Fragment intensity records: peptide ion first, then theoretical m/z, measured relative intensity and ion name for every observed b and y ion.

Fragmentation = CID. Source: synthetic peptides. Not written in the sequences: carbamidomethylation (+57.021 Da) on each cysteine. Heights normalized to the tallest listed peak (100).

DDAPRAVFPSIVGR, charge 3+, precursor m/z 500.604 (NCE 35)
[231.061, 6] [b2];
[232.140, 4] [y2];
[302.098, 7] [b3];
[313.648, 3] [b6++];
[314.692, 100] [y6++];
[331.209, 13] [y3];
[363.182, 15] [b7++];
[388.227, 23] [y7++];
[399.151, 1] [b4];
[436.717, 46] [b8++];
[437.761, 24] [y8++];
[444.293, 8] [y4];
[473.279, 13] [y9++];
[485.243, 34] [b9++];
[528.759, 6] [b10++];
[531.325, 16] [y5];
[551.330, 2] [y10++];
[555.252, 1] [b5];
[585.301, 12] [b11++];
[599.856, 28] [y11++];
[626.289, 12] [b6];
[628.378, 42] [y6];
[635.375, 19] [y12++];
[692.888, 3] [y13++];
[725.358, 23] [b7];
[775.446, 6] [y7];
[872.426, 42] [b8];
[874.515, 4] [y8]

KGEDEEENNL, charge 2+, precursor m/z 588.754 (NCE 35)
[246.145, 7] [y2];
[315.166, 4] [b3];
[360.188, 7] [y3];
[409.164, 2] [b7++];
[430.193, 6] [b4];
[466.186, 8] [b8++];
[489.230, 8] [y4];
[523.207, 100] [b9++];
[559.236, 15] [b5];
[618.273, 3] [y5];
[688.278, 16] [b6];
[747.316, 2] [y6];
[817.321, 24] [b7];
[862.342, 2] [y7];
[931.364, 27] [b8];
[1045.407, 22] [b9];
[1048.406, 1] [y9]

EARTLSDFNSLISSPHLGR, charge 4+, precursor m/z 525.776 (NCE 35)
[179.098, 3] [b3++];
[201.087, 3] [b2];
[290.172, 5] [y5++];
[329.680, 5] [b6++];
[333.688, 10] [y6++];
[356.205, 5] [y10+++];
[357.188, 3] [b3];
[377.204, 26] [y7++];
[394.219, 8] [y11+++];
[433.746, 100] [y8++];
[443.242, 13] [y12+++];
[460.727, 15] [b8++];
[481.584, 5] [y13+++];
[482.283, 8] [y4];
[490.288, 28] [y9++];
[510.595, 13] [y14+++];
[533.804, 23] [y10++];
[561.265, 10] [b10++];
[571.320, 3] [b5];
[579.336, 5] [y5];
[581.972, 8] [y16+++];
[590.825, 54] [y11++];
[617.807, 13] [b11++];
[657.685, 10] [y18+++];
[658.352, 10] [b6];
[664.359, 13] [y12++];
[666.368, 8] [y6];
[674.349, 15] [b12++];
[717.865, 3] [b13++];
[721.873, 8] [y13++];
[753.400, 5] [y7];
[765.389, 5] [y14++];
[773.379, 5] [b7];
[920.447, 3] [b8]

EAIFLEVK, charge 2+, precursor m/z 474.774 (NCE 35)
[147.113, 5] [y1];
[201.087, 3] [b2];
[246.181, 15] [y2];
[314.171, 2] [b3];
[318.192, 1] [y5++];
[375.224, 100] [y3];
[410.252, 1] [y7++];
[461.239, 3] [b4];
[488.308, 49] [y4];
[574.324, 5] [b5];
[635.376, 44] [y5];
[703.366, 1] [b6];
[748.460, 8] [y6]

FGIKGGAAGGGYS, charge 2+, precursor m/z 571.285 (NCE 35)
[205.097, 2] [b2];
[269.113, 22] [y2];
[318.181, 8] [b3];
[326.135, 2] [y3];
[383.156, 5] [y4];
[408.722, 2] [b10++];
[437.233, 12] [b11++];
[440.178, 22] [y5];
[446.276, 10] [b4];
[469.241, 12] [y11++];
[497.751, 8] [y12++];
[503.298, 5] [b5];
[511.215, 15] [y6];
[518.764, 65] [b12++];
[560.319, 5] [b6];
[582.252, 2] [y7];
[631.356, 27] [b7];
[639.273, 2] [y8];
[696.295, 30] [y9];
[702.393, 50] [b8];
[759.415, 20] [b9];
[816.436, 27] [b10];
[824.390, 27] [y10];
[873.458, 100] [b11];
[937.474, 8] [y11];
[994.495, 2] [y12];
[1036.521, 8] [b12]

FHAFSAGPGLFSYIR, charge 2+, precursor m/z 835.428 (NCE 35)
[285.135, 37] [b2];
[288.203, 2] [y2];
[356.172, 31] [b3];
[451.266, 4] [y3];
[476.766, 2] [y8++];
[503.240, 10] [b4];
[538.298, 12] [y4];
[590.272, 11] [b5];
[657.846, 2] [y12++];
[661.309, 42] [b6];
[685.367, 20] [y5];
[691.830, 4] [b13++];
[693.364, 2] [y13++];
[718.331, 36] [b7];
[748.372, 3] [b14++];
[761.894, 27] [y14++];
[798.451, 8] [y6];
[815.383, 2] [b8];
[855.472, 4] [y7];
[872.405, 4] [b9];
[952.525, 63] [y8];
[985.489, 16] [b10];
[1009.547, 100] [y9];
[1080.584, 48] [y10];
[1132.557, 11] [b11];
[1167.616, 63] [y11];
[1219.589, 3] [b12];
[1314.684, 52] [y12];
[1382.653, 4] [b13];
[1385.721, 79] [y13];
[1495.737, 9] [b14]

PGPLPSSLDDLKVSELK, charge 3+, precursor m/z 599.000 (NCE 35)
[252.134, 3] [b3];
[260.197, 11] [y2];
[352.221, 1] [y6++];
[365.218, 10] [b4];
[408.763, 15] [y7++];
[466.277, 5] [y8++];
[476.271, 4] [y4];
[549.303, 2] [b6];
[575.340, 9] [y5];
[580.332, 6] [y10++];
[623.848, 2] [y11++];
[660.364, 1] [b13++];
[667.364, 3] [y12++];
[703.435, 4] [y6];
[715.891, 100] [y13++];
[749.419, 1] [b8];
[768.401, 15] [b15++];
[772.432, 4] [y14++];
[816.519, 1] [y7];
[820.959, 22] [y15++];
[824.943, 2] [b16++];
[849.470, 32] [y16++];
[864.446, 3] [b9];
[931.546, 2] [y8];
[979.473, 10] [b10];
[1046.573, 1] [y9];
[1092.557, 5] [b11]

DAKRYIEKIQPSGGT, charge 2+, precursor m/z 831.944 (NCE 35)
[321.140, 1] [y4];
[418.193, 53] [y5];
[438.732, 1] [b7++];
[471.267, 2] [b4];
[502.780, 2] [b8++];
[546.252, 9] [y6];
[559.322, 2] [b9++];
[623.351, 9] [b10++];
[634.331, 5] [b5];
[659.336, 3] [y7];
[671.878, 6] [b11++];
[674.865, 4] [y12++];
[715.394, 14] [b12++];
[738.912, 4] [y13++];
[743.904, 7] [b13++];
[747.415, 10] [b6];
[772.415, 21] [b14++];
[774.431, 43] [y14++];
[787.431, 19] [y8];
[876.457, 18] [b7];
[916.473, 5] [y9];
[1004.552, 14] [b8];
[1029.557, 2] [y10];
[1117.636, 39] [b9];
[1192.621, 4] [y11];
[1245.695, 100] [b10]

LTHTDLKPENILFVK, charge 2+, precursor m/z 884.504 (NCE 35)
[352.198, 6] [b3];
[393.250, 8] [y3];
[405.229, 4] [b7++];
[453.246, 6] [b4];
[453.756, 6] [b8++];
[506.334, 8] [y4];
[544.329, 1] [y9++];
[568.273, 27] [b5];
[575.299, 1] [b10++];
[600.871, 3] [y10++];
[619.418, 5] [y5];
[631.841, 6] [b11++];
[658.385, 4] [y11++];
[681.357, 49] [b6];
[688.383, 14] [b12++];
[708.909, 9] [y12++];
[733.461, 8] [y6];
[761.917, 36] [b13++];
[777.438, 57] [y13++];
[809.452, 43] [b7];
[811.451, 39] [b14++];
[827.962, 25] [y14++];
[862.503, 28] [y7];
[959.556, 100] [y8];
[1035.547, 5] [b9];
[1087.651, 33] [y9];
[1149.590, 3] [b10];
[1200.735, 32] [y10];
[1262.674, 9] [b11];
[1315.762, 21] [y11];
[1375.758, 14] [b12];
[1416.810, 15] [y12];
[1522.826, 11] [b13];
[1621.895, 5] [b14]

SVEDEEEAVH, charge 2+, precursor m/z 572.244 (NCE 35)
[187.108, 17] [b2];
[255.145, 5] [y2];
[292.637, 2] [y5++];
[316.150, 6] [b3];
[326.182, 15] [y3];
[357.159, 2] [y6++];
[414.672, 1] [y7++];
[431.177, 10] [b4];
[455.225, 19] [y4];
[479.193, 35] [y8++];
[528.728, 15] [y9++];
[560.220, 32] [b5];
[584.267, 13] [y5];
[689.262, 7] [b6];
[713.310, 15] [y6];
[818.305, 8] [b7];
[828.337, 46] [y7];
[889.342, 2] [b8];
[957.380, 100] [y8];
[988.411, 12] [b9]

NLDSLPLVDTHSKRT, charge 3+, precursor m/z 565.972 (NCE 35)
[228.134, 10] [b2];
[343.161, 2] [b3];
[365.204, 1] [y6++];
[430.193, 2] [b4];
[528.793, 2] [y9++];
[543.277, 4] [b5];
[577.320, 24] [y10++];
[633.862, 5] [y11++];
[677.378, 37] [y12++];
[734.891, 100] [y13++];
[791.433, 2] [y14++]

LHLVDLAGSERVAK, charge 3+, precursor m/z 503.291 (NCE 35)
[147.113, 1] [y1];
[237.163, 1] [y4++];
[251.150, 40] [b2];
[345.201, 2] [y6++];
[346.211, 1] [b6++];
[364.234, 16] [b3];
[373.711, 5] [y7++];
[381.729, 2] [b7++];
[409.230, 4] [y8++];
[410.240, 1] [b8++];
[463.303, 2] [b4];
[465.772, 88] [y9++];
[473.319, 3] [y4];
[523.285, 7] [y10++];
[572.820, 38] [y11++];
[578.330, 10] [b5];
[596.328, 2] [b11++];
[602.362, 2] [y5];
[629.362, 100] [y12++];
[645.862, 8] [b12++];
[681.380, 13] [b13++];
[689.394, 4] [y6];
[691.414, 6] [b6];
[697.891, 5] [y13++];
[746.416, 9] [y7];
[762.451, 2] [b7];
[817.453, 3] [y8];
[819.472, 1] [b8]